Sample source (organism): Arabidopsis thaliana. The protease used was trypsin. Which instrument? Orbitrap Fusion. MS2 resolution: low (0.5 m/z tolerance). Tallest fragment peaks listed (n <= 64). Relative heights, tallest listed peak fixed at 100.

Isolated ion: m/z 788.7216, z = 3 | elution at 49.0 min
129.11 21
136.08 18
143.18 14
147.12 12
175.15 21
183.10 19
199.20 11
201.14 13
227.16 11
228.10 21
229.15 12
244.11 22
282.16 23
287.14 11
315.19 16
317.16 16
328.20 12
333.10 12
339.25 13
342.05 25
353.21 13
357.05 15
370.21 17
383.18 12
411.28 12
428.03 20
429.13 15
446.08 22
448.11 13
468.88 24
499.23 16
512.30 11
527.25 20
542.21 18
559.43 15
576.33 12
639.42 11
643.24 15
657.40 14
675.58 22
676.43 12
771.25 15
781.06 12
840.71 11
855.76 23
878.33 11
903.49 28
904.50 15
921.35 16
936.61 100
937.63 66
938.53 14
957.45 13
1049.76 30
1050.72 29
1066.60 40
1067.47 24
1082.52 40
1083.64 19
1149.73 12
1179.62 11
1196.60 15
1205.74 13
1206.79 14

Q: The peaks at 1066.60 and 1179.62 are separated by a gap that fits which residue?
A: With a residue mass of 113.08, leucine or isoleucine (L/I) matches the gap of 113.02.

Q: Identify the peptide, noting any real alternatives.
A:
- GADAMPIPEDSTLYDLVQMGIK (prob. 99%)

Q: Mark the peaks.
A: b2+ = 129.11 | imm(Y) = 136.08 | y1+ = 147.12 | b3+ = 244.11 | a4+ = 287.14 | b4+ = 315.19 | y3+ = 317.16 | y5+ = 576.33 | y6-H2O+ = 657.40 | y8+ = 903.49 | y8+ isotope = 904.50 | y9+ = 1066.60 | y9+ isotope = 1067.47 | y10+ = 1179.62

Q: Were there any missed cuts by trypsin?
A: None present.

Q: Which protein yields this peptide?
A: Small ribosomal subunit protein mS29 (At1g16870, A0A654EAI6), residues 306 to 327 (shared; other genes: 2).

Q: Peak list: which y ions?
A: y1, y3, y5, y8, y9 and y10.